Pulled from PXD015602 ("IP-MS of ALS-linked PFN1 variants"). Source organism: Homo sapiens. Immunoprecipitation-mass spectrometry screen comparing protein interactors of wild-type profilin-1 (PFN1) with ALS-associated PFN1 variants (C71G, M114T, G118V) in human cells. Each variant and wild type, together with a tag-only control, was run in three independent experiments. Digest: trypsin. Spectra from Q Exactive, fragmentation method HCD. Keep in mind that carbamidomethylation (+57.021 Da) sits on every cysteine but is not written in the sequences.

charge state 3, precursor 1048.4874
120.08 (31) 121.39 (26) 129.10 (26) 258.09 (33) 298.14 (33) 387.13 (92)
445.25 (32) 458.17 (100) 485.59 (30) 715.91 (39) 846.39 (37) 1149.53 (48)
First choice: CPEALFQPCFLGMESCGIHKTTFNSIV
Estimated probability: 0.60
Other contenders: something unlisted, 0.40
Peak annotations: 1149.53 y20++, 258.09 b2+, 387.13 b3+, 458.17 b4+, 846.39 b7+, 298.14 internal PEA, 120.08 immonium F